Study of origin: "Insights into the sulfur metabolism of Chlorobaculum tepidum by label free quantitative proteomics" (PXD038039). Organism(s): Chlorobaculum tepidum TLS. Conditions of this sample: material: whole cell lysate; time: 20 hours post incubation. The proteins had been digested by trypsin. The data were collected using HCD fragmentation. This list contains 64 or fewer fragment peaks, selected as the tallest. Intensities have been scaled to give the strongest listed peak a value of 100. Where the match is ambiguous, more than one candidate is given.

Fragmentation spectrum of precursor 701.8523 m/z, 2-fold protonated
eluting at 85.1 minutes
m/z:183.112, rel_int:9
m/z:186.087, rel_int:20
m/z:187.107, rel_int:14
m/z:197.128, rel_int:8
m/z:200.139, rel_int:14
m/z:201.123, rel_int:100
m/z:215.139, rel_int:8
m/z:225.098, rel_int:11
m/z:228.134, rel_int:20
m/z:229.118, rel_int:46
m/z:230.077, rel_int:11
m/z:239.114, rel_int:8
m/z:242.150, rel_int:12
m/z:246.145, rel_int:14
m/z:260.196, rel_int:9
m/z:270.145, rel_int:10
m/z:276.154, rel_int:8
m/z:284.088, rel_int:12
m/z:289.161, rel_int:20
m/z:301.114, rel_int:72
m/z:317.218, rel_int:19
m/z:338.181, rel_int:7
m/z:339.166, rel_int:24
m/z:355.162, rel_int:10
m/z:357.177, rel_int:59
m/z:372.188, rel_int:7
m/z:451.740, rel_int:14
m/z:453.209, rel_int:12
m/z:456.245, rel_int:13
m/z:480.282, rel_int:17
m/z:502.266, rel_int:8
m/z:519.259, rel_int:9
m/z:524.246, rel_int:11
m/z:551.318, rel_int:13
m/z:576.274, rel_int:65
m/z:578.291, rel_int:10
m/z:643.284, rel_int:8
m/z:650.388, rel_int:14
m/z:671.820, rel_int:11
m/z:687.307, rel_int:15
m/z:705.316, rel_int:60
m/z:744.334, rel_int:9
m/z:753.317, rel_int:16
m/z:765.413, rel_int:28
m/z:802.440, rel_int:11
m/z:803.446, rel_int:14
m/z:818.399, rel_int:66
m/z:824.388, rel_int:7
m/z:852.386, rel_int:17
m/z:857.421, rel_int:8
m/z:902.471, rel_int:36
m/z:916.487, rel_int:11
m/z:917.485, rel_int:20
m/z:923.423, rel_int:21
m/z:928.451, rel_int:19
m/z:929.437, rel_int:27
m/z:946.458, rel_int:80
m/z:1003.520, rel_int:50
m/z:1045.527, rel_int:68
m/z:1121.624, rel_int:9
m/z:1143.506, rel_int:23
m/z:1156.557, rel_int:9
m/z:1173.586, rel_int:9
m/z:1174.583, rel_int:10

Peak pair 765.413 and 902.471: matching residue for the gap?
Observed 137.058, residue mass 137.059, matched to histidine (H).

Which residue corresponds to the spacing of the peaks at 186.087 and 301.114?
The interval measures 115.027 and matches aspartate (D), residue mass 115.027.

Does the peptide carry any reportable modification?
No, nothing to report.

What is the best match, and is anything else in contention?
ANDVTHDVAYGIK, probability 0.99

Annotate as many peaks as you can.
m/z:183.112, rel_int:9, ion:?
m/z:186.087, rel_int:20, ion:b2
m/z:187.107, rel_int:14, ion:?
m/z:197.128, rel_int:8, ion:?
m/z:200.139, rel_int:14, ion:?
m/z:201.123, rel_int:100, ion:?
m/z:215.139, rel_int:8, ion:?
m/z:225.098, rel_int:11, ion:?
m/z:228.134, rel_int:20, ion:?
m/z:229.118, rel_int:46, ion:?
m/z:230.077, rel_int:11, ion:?
m/z:239.114, rel_int:8, ion:?
m/z:242.150, rel_int:12, ion:?
m/z:246.145, rel_int:14, ion:?
m/z:260.196, rel_int:9, ion:y2
m/z:270.145, rel_int:10, ion:?
m/z:276.154, rel_int:8, ion:?
m/z:284.088, rel_int:12, ion:b3-17
m/z:289.161, rel_int:20, ion:?
m/z:301.114, rel_int:72, ion:b3
m/z:317.218, rel_int:19, ion:y3
m/z:338.181, rel_int:7, ion:internal-VTH
m/z:339.166, rel_int:24, ion:?
m/z:355.162, rel_int:10, ion:?
m/z:357.177, rel_int:59, ion:?
m/z:372.188, rel_int:7, ion:?
m/z:451.740, rel_int:14, ion:y8^2
m/z:453.209, rel_int:12, ion:b9-18^2
m/z:456.245, rel_int:13, ion:?
m/z:480.282, rel_int:17, ion:y4
m/z:502.266, rel_int:8, ion:y9^2
m/z:519.259, rel_int:9, ion:?
m/z:524.246, rel_int:11, ion:?
m/z:551.318, rel_int:13, ion:y5
m/z:576.274, rel_int:65, ion:?
m/z:578.291, rel_int:10, ion:?
m/z:643.284, rel_int:8, ion:?
m/z:650.388, rel_int:14, ion:y6
m/z:671.820, rel_int:11, ion:?
m/z:687.307, rel_int:15, ion:?
m/z:705.316, rel_int:60, ion:?
m/z:744.334, rel_int:9, ion:?
m/z:753.317, rel_int:16, ion:b7
m/z:765.413, rel_int:28, ion:y7
m/z:802.440, rel_int:11, ion:?
m/z:803.446, rel_int:14, ion:?
m/z:818.399, rel_int:66, ion:?
m/z:824.388, rel_int:7, ion:a8
m/z:852.386, rel_int:17, ion:b8
m/z:857.421, rel_int:8, ion:?
m/z:902.471, rel_int:36, ion:y8
m/z:916.487, rel_int:11, ion:?
m/z:917.485, rel_int:20, ion:?
m/z:923.423, rel_int:21, ion:b9
m/z:928.451, rel_int:19, ion:?
m/z:929.437, rel_int:27, ion:?
m/z:946.458, rel_int:80, ion:?
m/z:1003.520, rel_int:50, ion:y9
m/z:1045.527, rel_int:68, ion:?
m/z:1121.624, rel_int:9, ion:?
m/z:1143.506, rel_int:23, ion:b11
m/z:1156.557, rel_int:9, ion:?
m/z:1173.586, rel_int:9, ion:?
m/z:1174.583, rel_int:10, ion:?
Probably mixed in: DLQVQLEGTENR [z=2] - b2 229.118, y2 289.161, b3 357.177, b4 456.245, y5 576.274, y6 705.316, y7 818.399, y8 946.458, y9 1045.527, y10 1173.586